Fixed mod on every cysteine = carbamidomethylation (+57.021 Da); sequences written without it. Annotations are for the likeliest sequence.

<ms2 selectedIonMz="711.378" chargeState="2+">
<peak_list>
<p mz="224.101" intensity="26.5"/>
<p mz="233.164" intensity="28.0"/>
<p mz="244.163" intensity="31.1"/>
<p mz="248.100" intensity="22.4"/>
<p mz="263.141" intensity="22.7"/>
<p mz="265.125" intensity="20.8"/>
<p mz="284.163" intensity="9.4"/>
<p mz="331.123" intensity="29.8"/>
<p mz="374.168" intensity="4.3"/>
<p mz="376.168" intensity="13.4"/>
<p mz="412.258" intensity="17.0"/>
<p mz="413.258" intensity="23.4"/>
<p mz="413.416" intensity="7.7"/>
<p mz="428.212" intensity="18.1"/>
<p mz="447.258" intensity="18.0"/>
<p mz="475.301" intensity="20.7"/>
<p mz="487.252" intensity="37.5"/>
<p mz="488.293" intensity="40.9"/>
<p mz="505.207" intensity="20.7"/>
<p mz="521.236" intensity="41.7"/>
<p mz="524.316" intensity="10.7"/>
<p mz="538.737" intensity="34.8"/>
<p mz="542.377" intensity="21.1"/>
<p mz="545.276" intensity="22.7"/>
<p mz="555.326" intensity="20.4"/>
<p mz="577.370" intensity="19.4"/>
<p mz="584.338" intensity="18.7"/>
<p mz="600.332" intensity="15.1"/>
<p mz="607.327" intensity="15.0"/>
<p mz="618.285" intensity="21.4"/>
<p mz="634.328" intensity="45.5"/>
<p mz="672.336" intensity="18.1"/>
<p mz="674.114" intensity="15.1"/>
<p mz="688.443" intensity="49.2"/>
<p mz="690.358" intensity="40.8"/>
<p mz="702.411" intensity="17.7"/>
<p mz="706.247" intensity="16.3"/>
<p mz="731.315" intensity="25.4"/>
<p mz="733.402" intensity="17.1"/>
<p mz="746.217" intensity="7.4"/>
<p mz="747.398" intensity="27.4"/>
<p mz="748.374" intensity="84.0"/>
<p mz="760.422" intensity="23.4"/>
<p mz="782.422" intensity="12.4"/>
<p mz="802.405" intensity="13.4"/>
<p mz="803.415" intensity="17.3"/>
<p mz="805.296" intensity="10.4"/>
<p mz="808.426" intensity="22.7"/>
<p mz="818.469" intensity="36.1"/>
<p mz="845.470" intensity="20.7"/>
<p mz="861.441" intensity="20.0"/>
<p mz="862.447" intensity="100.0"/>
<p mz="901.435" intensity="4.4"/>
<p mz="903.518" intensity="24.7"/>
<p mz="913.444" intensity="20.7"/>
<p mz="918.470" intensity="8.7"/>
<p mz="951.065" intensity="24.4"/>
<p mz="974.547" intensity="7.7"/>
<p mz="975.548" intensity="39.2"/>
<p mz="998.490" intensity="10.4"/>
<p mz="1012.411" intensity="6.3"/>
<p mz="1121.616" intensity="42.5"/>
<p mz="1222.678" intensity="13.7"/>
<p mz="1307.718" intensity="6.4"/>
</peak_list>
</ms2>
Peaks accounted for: y2 at 244.163 | y4 at 488.293 | y6 at 748.374 | y8 at 974.547 | y9 at 1121.616 | y11 at 1307.718
Interpretation: NSVFLIEMLMPK, high
PTMs: none
Elemental formula: C65H108N14O17S2
Calculated monoisotopic mass: 1420.7458 Da
Intensity explained: 14%
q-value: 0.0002
Source protein: Amine oxidase (Aoc1l3, Q6WIZ7)
Species: Mus musculus
Observed mass: 1420.741 Da
Order not shown by the fragments: S2-V3, E7-M8, L9-M10, P11-K12

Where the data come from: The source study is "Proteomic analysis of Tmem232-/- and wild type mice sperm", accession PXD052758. Material from Mus musculus was analysed. Sample conditions: material: sperm from caudal epididymis; time: 8 weeks old; multiplexed genotypes: Tmem232 knockout and wild type. The protease here was trypsin. Mass spectrometer: timsTOF Pro. Where isotope peaks gave a fragment's charge, it was converted to its singly charged m/z.